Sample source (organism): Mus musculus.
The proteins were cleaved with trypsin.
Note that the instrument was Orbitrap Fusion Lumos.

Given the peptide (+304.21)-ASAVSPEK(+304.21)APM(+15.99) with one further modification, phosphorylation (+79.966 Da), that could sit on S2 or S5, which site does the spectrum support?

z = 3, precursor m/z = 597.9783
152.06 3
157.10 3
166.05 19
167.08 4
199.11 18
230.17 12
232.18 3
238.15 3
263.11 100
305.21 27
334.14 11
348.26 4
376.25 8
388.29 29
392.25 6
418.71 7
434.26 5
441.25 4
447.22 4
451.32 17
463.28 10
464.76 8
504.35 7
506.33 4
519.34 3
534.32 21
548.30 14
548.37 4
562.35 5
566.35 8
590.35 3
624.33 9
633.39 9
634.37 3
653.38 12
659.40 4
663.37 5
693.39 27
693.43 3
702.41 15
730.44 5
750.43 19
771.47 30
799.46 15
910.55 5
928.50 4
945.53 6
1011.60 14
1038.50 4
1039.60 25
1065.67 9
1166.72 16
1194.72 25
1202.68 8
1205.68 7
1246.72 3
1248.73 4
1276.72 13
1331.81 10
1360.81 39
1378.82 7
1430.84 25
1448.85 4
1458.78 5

Localized to S5: (+304.21)-ASAVS(+79.97)PEK(+304.21)APM(+15.99). S5, not S2, is consistent with b2 at 463.28, b3 at 534.32 and b4 at 633.39.

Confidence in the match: almost certain, 99%
Assignments:
- 166.05: y1
- 199.11: y2-64
- 263.11: y2
- 305.21: tag ion
- 334.14: y3
- 348.26: a1
- 376.25: b1
- 463.28: b2
- 506.33: a3
- 534.32: b3
- 633.39: b4
- 659.40: int PEK(+304.21)
- 702.41: b5-98
- 730.44: int PEK(+304.21)A
- 799.46: b6-98
- 928.50: b7-98
- 1360.81: b8-98
- 1458.78: b8